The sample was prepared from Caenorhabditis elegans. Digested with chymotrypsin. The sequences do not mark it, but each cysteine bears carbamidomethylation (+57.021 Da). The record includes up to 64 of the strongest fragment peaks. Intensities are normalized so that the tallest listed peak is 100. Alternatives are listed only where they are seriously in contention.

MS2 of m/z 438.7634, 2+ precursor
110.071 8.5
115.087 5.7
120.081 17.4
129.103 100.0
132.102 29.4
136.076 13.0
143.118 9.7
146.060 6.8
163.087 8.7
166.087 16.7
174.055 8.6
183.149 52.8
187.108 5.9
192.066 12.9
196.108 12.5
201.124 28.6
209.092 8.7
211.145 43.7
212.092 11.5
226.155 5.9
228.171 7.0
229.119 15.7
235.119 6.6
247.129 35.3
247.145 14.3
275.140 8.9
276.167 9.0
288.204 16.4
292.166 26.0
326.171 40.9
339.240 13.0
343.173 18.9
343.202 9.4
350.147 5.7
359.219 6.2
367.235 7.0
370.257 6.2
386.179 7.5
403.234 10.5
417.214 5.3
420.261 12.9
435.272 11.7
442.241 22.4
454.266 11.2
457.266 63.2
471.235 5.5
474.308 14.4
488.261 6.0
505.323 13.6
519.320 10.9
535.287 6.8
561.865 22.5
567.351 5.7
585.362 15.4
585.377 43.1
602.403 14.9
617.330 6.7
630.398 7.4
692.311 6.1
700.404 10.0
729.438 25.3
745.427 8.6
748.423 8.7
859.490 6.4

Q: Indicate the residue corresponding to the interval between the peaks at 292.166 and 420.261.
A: The residue matching the gap of 128.095 is lysine (K), residue mass 128.095.

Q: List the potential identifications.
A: KYKPIDL - very strong

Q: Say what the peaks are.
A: 132.102 y1+, 136.076 imm(Y), 229.119 y2-H2O+, 247.129 y2+, 275.140 b2-NH3+, 292.166 b2+, 326.171 int. PID, 339.240 int. KPI, 403.234 b3-NH3+, 420.261 b3+, 454.266 int. KPID, 457.266 y4+, 567.351 y5-H2O+, 585.362 y5+, 602.403 a5+, 630.398 b5+, 745.427 b6+, 748.423 y6+

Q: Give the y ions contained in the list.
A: y1, y2, y4, y5 and y6.

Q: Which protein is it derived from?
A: Large ribosomal subunit protein uL29 (rpl-35, P34662), residues 77 to 83.